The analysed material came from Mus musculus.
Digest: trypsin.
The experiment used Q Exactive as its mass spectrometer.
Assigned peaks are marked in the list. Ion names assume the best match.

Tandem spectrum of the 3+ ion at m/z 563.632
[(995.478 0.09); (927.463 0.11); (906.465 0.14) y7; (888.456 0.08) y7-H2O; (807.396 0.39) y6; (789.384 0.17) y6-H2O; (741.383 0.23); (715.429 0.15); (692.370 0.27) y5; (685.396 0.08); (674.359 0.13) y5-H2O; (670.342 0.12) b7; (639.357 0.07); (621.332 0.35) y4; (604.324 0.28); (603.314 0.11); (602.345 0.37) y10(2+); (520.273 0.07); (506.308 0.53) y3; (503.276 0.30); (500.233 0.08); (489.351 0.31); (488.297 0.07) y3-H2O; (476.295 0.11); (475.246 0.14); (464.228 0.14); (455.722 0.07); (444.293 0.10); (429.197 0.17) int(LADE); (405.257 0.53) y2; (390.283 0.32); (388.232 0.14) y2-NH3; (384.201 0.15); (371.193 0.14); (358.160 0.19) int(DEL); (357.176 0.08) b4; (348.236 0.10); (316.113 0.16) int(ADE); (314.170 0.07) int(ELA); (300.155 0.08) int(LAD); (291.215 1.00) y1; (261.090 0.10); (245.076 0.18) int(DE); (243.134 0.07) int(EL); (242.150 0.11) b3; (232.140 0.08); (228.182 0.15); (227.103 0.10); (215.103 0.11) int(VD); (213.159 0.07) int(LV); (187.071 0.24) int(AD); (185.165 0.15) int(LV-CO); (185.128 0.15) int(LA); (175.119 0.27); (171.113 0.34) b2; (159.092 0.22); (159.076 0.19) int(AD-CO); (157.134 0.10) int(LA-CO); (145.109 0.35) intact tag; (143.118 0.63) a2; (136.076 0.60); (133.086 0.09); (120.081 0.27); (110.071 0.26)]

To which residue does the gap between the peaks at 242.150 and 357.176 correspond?
Spacing 115.026 -> aspartate (D), residue mass 115.027.

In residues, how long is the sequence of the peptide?
A total of 15 residues.

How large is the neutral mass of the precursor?
That works out to 1687.874 Da: (m/z − 1.00728) × 3.

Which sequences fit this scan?
GLADELALVDADTNK(itraq4), probability 99%

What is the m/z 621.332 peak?
The ion at m/z 621.332 is y4, corresponding to the last 4 residues (DTNK), charge 1+.

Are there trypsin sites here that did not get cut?
Zero.

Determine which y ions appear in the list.
y1, y2, y3, y4, y5, y6, y7 and y10.

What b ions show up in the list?
b2, b3, b4 and b7.